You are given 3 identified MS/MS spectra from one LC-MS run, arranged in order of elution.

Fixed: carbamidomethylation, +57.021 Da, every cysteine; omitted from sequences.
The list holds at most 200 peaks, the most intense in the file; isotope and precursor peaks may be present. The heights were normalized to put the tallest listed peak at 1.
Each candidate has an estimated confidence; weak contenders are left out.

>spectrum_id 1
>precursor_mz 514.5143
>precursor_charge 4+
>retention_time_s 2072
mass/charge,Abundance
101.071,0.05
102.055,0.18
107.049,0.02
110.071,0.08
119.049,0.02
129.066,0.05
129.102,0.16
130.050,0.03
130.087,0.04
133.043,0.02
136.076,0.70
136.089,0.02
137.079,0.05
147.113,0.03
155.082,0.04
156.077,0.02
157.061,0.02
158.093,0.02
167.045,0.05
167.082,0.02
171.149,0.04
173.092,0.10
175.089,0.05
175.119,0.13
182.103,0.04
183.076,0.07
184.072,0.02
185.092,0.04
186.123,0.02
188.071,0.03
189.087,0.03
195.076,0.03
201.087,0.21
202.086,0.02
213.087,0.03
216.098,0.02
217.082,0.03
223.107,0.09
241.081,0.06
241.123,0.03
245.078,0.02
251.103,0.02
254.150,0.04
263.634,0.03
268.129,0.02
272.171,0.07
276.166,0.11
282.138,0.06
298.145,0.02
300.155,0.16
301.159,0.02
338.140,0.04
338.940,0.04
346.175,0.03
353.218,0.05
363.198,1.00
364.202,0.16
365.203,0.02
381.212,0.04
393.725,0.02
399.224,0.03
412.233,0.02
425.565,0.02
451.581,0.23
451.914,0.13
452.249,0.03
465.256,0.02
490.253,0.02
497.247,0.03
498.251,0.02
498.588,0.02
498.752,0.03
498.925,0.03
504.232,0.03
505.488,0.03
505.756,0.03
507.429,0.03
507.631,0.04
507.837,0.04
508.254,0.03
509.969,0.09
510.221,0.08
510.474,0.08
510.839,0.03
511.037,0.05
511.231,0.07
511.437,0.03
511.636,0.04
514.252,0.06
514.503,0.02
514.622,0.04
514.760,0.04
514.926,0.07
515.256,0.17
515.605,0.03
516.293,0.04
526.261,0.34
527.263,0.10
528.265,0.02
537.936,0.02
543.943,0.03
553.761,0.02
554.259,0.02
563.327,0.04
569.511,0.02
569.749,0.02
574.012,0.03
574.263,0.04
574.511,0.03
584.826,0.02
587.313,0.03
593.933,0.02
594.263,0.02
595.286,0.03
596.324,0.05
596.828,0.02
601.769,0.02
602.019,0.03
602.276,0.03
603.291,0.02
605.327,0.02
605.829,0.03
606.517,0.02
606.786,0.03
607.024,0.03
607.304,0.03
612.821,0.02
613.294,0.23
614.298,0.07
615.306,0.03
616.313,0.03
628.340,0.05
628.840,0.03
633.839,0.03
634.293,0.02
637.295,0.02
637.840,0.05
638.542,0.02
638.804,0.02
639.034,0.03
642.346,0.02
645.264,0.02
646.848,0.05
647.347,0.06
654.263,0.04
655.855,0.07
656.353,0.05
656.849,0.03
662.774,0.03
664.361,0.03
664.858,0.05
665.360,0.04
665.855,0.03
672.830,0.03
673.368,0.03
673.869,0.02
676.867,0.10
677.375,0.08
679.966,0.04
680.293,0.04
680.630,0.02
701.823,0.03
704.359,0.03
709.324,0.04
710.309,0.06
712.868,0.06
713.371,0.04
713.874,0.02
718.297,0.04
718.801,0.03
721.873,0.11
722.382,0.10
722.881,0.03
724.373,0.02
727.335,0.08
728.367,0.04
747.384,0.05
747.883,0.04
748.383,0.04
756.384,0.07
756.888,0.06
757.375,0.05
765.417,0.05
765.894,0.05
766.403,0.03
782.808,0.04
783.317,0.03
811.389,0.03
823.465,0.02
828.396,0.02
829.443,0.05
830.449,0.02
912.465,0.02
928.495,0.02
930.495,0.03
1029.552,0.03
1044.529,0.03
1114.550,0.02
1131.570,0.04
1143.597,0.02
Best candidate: EAVVGKKEPSTTTNSYSTR
Estimated probability: 99%
Monoisotopic mass: 2054.0280 Da
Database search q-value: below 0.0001
Observed mass: 2054.028 Da
Marked peaks: y3 (363.20); imm. Y (136.08); y4 (526.26); y5 (613.29); b2 (201.09); a1 (102.06); y3 M+1 (364.20); b3 (300.16); y1 (175.12); y2 (276.17); b14²⁺ (721.87); a2 (173.09); y4 M+1 (527.26); SY-CO internal (223.11); y6 (727.34); b13-H2O²⁺ (655.86); b2-H2O (183.08); y5 M+1 (614.30); b15-H2O²⁺ (756.38); b15-H2O²⁺ M+1 (756.89); b14-H2O²⁺ (712.87); y6-NH3 (710.31); b13²⁺ (664.86); b13-H2O²⁺ M+1 (656.35); imm. Y M+1 (137.08); b13²⁺ M+1 (665.36); b14-H2O²⁺ M+1 (713.37); b4-H2O (381.21); y3²⁺ (182.10); PS internal (185.09); y6-H2O (709.32); y5 M+2 (615.31); b4 (399.22); y5-H2O (595.29); y4²⁺ (263.63); b12-H2O²⁺ M+1 (605.83); y4-H2O (508.25); y5 M+3 (616.31); b13-H2O²⁺ M+2 (656.85); ST internal (189.09); y3-NH3 (346.18); PSTTTN internal (602.28); b8-H2O (823.47); PS-H2O internal (167.08); y1-NH3 (158.09); GK internal (186.12); y3 M+2 (365.20); y5-H2O²⁺ (298.15); SY internal (251.10); b3 M+1 (301.16); b12-H2O²⁺ (605.33); y4 M+2 (528.27); b8-H2O²⁺ (412.23); b14-H2O²⁺ M+2 (713.87); TN internal (216.10)

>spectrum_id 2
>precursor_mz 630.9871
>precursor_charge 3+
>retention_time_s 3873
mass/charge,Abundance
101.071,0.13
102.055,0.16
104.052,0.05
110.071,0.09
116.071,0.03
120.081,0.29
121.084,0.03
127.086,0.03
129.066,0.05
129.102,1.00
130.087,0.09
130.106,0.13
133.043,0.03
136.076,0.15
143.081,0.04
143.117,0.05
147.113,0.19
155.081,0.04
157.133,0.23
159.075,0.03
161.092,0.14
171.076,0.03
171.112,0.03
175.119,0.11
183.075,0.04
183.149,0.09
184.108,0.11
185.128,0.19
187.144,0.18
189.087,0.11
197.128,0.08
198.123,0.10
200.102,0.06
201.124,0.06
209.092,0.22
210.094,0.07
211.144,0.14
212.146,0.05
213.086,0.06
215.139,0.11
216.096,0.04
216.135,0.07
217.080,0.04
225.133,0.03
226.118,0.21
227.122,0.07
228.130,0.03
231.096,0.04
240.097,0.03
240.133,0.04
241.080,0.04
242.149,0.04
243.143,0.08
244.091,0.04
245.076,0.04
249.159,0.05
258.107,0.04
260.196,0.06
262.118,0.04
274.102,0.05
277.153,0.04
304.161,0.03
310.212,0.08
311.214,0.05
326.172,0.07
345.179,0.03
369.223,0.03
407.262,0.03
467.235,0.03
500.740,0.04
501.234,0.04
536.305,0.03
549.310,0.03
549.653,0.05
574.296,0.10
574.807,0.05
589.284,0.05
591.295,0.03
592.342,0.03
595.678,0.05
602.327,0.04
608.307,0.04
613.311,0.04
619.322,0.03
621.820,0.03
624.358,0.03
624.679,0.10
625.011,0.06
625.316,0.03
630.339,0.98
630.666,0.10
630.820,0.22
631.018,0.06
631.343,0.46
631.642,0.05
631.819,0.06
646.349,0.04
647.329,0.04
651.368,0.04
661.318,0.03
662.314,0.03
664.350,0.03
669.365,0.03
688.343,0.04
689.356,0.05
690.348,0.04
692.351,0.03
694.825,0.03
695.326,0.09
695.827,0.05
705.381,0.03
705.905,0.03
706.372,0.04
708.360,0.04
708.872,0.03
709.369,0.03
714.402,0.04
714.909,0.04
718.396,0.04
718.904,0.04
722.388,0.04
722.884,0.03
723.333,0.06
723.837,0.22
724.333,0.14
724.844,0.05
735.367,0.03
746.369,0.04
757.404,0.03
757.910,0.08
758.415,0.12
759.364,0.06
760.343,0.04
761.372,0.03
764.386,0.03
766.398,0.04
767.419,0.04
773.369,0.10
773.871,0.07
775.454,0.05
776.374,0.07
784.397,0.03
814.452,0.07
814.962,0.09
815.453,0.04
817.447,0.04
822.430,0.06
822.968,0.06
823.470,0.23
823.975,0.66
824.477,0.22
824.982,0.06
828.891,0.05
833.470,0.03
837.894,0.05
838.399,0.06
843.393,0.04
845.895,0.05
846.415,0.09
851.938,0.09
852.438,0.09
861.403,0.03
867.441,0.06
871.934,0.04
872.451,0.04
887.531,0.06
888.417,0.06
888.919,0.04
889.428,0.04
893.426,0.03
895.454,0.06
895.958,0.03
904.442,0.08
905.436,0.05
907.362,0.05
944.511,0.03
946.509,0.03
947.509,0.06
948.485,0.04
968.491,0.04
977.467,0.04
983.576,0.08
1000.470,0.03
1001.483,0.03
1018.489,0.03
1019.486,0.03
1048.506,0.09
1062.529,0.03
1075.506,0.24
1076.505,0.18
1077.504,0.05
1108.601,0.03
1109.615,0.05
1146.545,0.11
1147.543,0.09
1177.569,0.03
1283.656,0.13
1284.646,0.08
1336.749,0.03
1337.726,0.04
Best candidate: TSGFSKPAFTSEEVYLK
Estimated probability: 90%
Monoisotopic mass: 1889.9411 Da
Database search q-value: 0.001
Observed mass: 1889.939 Da
Marked peaks: y1-H2O (129.10); imm. F (120.08); y1 (147.11); imm. E (102.06); imm. Y (136.08); a2 (161.09); y11 (1283.66); y1-H2O M+1 (130.11); b2 (189.09); y15²⁺ M+1 (852.44); y15²⁺ (851.94); y1-NH3 (130.09); b8-NH3 (759.36); y7 (867.44); y16²⁺ (895.45); y2 (260.20); y5 (651.37); y8 (968.49); y12²⁺ (706.37); b6 (608.31); p-NH3³⁺ (625.32); y16²⁺ M+1 (895.96); b2-H2O (171.08); imm. F M+1 (121.08)

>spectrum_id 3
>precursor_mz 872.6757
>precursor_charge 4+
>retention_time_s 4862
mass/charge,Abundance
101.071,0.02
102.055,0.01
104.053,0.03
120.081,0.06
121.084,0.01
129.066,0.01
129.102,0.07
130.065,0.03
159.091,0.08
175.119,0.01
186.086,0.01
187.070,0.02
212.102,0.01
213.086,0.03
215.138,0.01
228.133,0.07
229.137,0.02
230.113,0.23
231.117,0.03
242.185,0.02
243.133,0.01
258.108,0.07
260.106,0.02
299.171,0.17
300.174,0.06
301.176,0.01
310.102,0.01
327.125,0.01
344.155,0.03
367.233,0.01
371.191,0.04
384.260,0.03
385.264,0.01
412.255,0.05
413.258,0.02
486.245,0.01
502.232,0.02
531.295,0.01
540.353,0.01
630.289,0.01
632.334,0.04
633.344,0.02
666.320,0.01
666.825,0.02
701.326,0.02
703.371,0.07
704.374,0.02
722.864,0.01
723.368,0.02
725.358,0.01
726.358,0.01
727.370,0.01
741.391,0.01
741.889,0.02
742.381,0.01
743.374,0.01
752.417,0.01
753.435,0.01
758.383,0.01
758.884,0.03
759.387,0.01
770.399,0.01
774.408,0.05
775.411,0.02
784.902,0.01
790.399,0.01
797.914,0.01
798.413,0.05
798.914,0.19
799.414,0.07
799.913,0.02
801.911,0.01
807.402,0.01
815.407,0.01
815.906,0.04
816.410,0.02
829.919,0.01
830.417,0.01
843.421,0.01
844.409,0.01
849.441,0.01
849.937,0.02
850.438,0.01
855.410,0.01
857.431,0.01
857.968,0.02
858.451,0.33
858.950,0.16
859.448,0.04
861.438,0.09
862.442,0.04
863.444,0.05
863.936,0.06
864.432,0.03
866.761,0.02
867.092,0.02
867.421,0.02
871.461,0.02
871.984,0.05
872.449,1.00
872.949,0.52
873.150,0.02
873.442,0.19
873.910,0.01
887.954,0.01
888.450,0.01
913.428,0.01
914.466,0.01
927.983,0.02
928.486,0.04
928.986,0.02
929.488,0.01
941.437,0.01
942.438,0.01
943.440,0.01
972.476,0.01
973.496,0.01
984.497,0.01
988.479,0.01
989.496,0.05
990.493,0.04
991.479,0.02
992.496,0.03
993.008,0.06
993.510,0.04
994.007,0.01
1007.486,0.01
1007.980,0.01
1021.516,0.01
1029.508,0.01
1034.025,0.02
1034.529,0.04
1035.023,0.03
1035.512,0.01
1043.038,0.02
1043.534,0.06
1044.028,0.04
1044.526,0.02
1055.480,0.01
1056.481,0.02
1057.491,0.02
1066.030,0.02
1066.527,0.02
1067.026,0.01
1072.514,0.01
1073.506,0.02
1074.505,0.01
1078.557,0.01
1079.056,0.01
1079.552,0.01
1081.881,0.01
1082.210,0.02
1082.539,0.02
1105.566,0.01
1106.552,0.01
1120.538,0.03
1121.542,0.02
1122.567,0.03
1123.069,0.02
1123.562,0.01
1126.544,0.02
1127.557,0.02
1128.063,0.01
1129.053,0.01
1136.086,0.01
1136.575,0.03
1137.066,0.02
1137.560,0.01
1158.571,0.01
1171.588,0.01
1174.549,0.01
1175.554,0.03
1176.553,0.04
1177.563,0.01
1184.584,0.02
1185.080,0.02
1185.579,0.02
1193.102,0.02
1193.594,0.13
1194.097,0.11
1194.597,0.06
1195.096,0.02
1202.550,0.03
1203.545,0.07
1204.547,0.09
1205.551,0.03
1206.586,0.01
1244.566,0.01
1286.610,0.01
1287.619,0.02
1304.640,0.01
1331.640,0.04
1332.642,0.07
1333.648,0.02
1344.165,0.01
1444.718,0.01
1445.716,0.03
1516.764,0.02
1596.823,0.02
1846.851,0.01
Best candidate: DAALMQATENQALGQTQKGGPASVMQSAATENLR
Estimated probability: 90%
Monoisotopic mass: 3486.6831 Da
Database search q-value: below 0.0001
Observed mass: 3486.674 Da
Marked peaks: a3 (230.11); LGQ internal (299.17); y8 (861.44); y6 (703.37); b3 (258.11); LGQ internal M+1 (300.17); y9 (989.50); y7 (774.41); b4 (371.19); y5 (632.33); y9 M+1 (990.49); y8 M+1 (862.44); a3 M+1 (231.12); y10 (1120.54); imm. M (104.05); y22²⁺ (1122.57); b24²⁺ M+2 (1185.58); b24²⁺ M+1 (1185.08); y6 M+1 (704.37); b2 (187.07); y7 M+1 (775.41); b5 (502.23); b24²⁺ (1184.58); y10 M+1 (1121.54); b7 (701.33); y22²⁺ M+1 (1123.07); imm. Q (101.07); y17-H2O²⁺ (849.94); y21²⁺ M+1 (1066.53); y21²⁺ (1066.03); y1 (175.12); y9-NH3 (972.48); GGP internal (212.10); b6 (630.29); imm. E (102.06); y9-H2O²⁺ (486.25); y17-H2O²⁺ M+1 (850.44); y22²⁺ M+2 (1123.56); b20²⁺ (1007.49); LGQ internal M+2 (301.18); y19²⁺ (973.50); b20²⁺ M+1 (1007.98); y21²⁺ M+2 (1067.03); y8-NH3 (844.41)

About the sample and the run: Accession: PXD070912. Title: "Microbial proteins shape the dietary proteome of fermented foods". Experimental condition: material: tempeh; extract: SDS lysate, S-Trap tryptic peptides. The digest was prepared with trypsin. Run on Orbitrap Exploris 480, fragmented with HCD.